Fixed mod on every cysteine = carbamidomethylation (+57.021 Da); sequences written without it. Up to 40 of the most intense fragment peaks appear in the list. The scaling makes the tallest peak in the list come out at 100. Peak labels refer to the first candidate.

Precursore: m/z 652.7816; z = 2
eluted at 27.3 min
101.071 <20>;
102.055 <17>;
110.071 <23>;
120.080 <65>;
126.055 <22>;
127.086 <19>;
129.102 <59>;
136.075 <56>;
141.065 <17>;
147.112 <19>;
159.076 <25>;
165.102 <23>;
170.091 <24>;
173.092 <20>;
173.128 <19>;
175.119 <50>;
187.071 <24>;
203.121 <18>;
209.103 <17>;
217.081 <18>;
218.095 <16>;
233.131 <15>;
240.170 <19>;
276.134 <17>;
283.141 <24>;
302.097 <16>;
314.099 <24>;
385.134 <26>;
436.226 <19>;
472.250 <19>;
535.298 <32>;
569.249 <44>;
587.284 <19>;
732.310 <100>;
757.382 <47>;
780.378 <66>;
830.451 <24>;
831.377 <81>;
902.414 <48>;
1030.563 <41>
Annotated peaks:
  175.119 y1 +R
  569.249 y4 +YCA
  732.310 y5 +Y
  831.377 y6 +V
  902.414 y7 +A
  302.097 b3 +AE[Carboxy]G
  385.134 b4-H2O
  217.081 a2
  136.075 Y immonium
Suggested sequence: AE[Carboxy]GTAVYYCAR (probable)
Mods: carboxylation on E2
Molecular formula: C55H81N15O20S
Bond coverage: 6 of 10
From protein: Probable non-functional immunoglobulin heavy variable 3-38 (IGHV3-38, A0A0C4DH36)
Protein positions: 105-115

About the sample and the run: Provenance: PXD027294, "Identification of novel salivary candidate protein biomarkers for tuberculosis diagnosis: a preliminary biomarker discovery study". The sample was taken from Homo sapiens. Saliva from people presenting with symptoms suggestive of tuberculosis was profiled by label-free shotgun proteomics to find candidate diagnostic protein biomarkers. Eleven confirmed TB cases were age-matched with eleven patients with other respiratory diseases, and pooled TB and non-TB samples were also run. The sample: material: saliva. Digestion was done with trypsin. Acquisition details: instrument Q Exactive, fragmentation HCD.